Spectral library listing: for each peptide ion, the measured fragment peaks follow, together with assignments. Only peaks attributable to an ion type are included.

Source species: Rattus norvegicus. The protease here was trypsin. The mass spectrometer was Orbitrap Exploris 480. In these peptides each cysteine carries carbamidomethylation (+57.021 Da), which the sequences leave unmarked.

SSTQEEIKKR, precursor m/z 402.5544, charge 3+
1031.582 : 15 (y8) | 913.512 : 23 (y7-NH3) |
802.478 : 24 (y6) | 673.437 : 16 (y5) |
559.809 : 5 (y9++) | 544.392 : 10 (y4) |
465.769 : 5 (y7++) | 456.766 : 9 (y7-H2O++) |
431.308 : 10 (y3) | 396.879 : 4 (prec-NH3+++) |
303.213 : 10 (y2) | 272.700 : 4 (y4++) |
264.187 : 3 (y4-NH3++) | 258.108 : 5 (b3-H2O) |
175.119 : 100 (y1) | 175.071 : 8 (b2) |
147.076 : 21 (a2)
ID confidence: 0.99

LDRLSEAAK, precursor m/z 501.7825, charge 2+
856.453 : 21 (b8) | 828.459 : 18 (a8) |
785.416 : 26 (b7) | 714.378 : 24 (b6) |
686.384 : 4 (a6) | 618.343 : 2 (y6) |
585.337 : 3 (b5) | 505.257 : 2 (y5) |
493.271 : 3 (prec-NH3++) | 387.727 : 6 (y7++) |
385.219 : 3 (b3) | 289.187 : 5 (y3) |
271.177 : 10 (y3-H2O) | 229.118 : 2 (b2) |
218.150 : 12 (y2) | 147.113 : 41 (y1) |
129.102 : 100 (y1-H2O)
ID confidence: 0.99

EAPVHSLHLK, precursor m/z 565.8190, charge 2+
930.553 : 21 (y8) | 871.442 : 4 (b8) |
853.433 : 8 (b8-H2O) | 833.499 : 12 (y7) |
734.431 : 43 (y6) | 716.371 : 5 (b7-H2O) |
671.362 : 14 (int(PVHSLH)) | 597.372 : 24 (y5) |
556.814 : 24 (prec-H2O++) | 516.254 : 4 (b5-H2O) |
510.342 : 5 (y4) | 501.298 : 9 (y9++) |
475.241 : 4 (int(HSLH)) | 465.780 : 49 (y8++) |
456.776 : 6 (y8-H2O++) | 451.267 : 5 (int(SLHL)) |
436.222 : 4 (b8++) | 427.218 : 6 (b8-H2O++) |
417.254 : 5 (y7++) | 397.256 : 11 (y3) |
367.719 : 33 (y6++) | 358.713 : 8 (y6-H2O++) |
338.183 : 7 (int(HSL)) | 334.188 : 4 (int(PVH)) |
298.140 : 4 (b3) | 280.128 : 6 (b3-H2O) |
268.166 : 4 (int(APV)) | 260.197 : 22 (y2) |
201.087 : 14 (b2) | 173.092 : 30 (a2) |
147.113 : 55 (y1) | 129.102 : 100 (y1-H2O)
ID confidence: 0.99

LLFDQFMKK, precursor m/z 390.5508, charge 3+
1056.552 : 1 (y8) | 943.469 : 15 (y7) |
796.403 : 25 (y6) | 681.374 : 8 (y5) |
664.350 : 8 (y5-NH3) | 553.317 : 8 (y4) |
538.231 : 2 (int(FDQF)) | 407.173 : 1 (int(QFM)) |
406.248 : 8 (y3) | 398.705 : 3 (y6++) |
341.190 : 2 (y5++) | 276.135 : 3 (int(QF)) |
275.208 : 11 (y2) | 263.103 : 6 (int(FD)) |
260.143 : 7 (int(MK)) | 248.140 : 1 (int(QF-CO)) |
244.093 : 9 (int(DQ)) | 235.108 : 7 (int(FD-CO)) |
227.175 : 5 (b2) | 216.099 : 1 (int(DQ-CO)) |
199.180 : 28 (a2) | 147.113 : 11 (y1) |
129.102 : 29 (y1-H2O) | 120.081 : 100 (imm(F))
ID confidence: 0.99

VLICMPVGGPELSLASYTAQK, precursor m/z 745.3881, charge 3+
1153.573 : 12 (b11) | 1081.579 : 10 (y10) |
1059.524 : 9 (y20-NH3++) | 968.503 : 30 (y9) |
927.480 : 18 (b9) | 881.475 : 25 (y8) |
870.463 : 7 (b8) | 768.386 : 60 (y7) |
714.364 : 8 (b6) | 697.354 : 40 (y6) |
617.315 : 13 (b5) | 610.321 : 10 (y5) |
537.269 : 17 (int(PVGGPE)) | 486.275 : 11 (b4) |
447.256 : 14 (y4) | 346.209 : 12 (y3) |
340.186 : 7 (int(PEL)) | 326.243 : 9 (b3) |
311.172 : 9 (int(PVGG)) | 275.172 : 10 (y2) |
258.145 : 18 (y2-NH3) | 254.150 : 7 (int(PVG)) |
213.160 : 33 (b2) | 185.164 : 30 (a2) |
147.113 : 29 (y1) | 136.076 : 94 (imm(Y)) |
129.102 : 100 (y1-H2O)
ID confidence: 0.99